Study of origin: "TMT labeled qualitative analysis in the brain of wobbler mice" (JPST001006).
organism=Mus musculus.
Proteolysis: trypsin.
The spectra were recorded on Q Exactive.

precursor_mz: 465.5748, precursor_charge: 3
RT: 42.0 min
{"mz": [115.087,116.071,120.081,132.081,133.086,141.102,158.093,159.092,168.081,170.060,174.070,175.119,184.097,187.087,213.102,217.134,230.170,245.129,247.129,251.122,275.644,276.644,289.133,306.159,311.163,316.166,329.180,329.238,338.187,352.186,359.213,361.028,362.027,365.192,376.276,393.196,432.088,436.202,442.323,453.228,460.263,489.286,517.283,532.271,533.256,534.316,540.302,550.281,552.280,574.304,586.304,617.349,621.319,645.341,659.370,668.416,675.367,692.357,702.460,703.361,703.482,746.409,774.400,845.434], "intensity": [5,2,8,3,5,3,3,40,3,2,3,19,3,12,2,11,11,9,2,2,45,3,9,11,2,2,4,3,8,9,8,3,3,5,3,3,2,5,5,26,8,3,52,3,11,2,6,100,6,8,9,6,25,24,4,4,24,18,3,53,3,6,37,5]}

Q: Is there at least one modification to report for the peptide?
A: Yes, this peptide carries a TMT 6/10/11-plex tag on the N-terminus.

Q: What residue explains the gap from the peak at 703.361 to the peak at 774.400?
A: The residue mass of alanine (A) is 71.037, which matches the gap of 71.039.

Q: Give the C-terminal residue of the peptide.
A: That is arginine (R).

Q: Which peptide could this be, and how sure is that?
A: (tmt)-ETGWAAPFMR, probability 99%

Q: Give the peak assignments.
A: 120.081 is immonium F; 158.093 is y1-NH3; 159.092 is immonium W; 175.119 is y1; 217.134 is PF-CO internal; 230.170 is whole tag; 245.129 is PF internal; 275.644 is y4²⁺; 289.133 is y2-NH3; 306.159 is y2; 311.163 is y5²⁺; 316.166 is APF internal; 359.213 is b1; 436.202 is y3-NH3; 453.228 is y3; 460.263 is b2; 489.286 is a3; 517.283 is b3; 532.271 is y4-H2O; 533.256 is y4-NH3; 550.281 is y4; 621.319 is y5; 675.367 is a4; 692.357 is y6; 703.361 is b4; 746.409 is a5; 774.400 is b5; 845.434 is b6

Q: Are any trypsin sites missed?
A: None were missed.

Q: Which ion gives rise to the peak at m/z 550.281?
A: At m/z 550.281 the ion is y4, which denotes the last 4 residues (PFMR), charge 1+.

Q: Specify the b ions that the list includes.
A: b1, b2, b3, b4, b5 and b6.

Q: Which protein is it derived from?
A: Synaptophysin (Syp, Q62277), residues 226 to 235.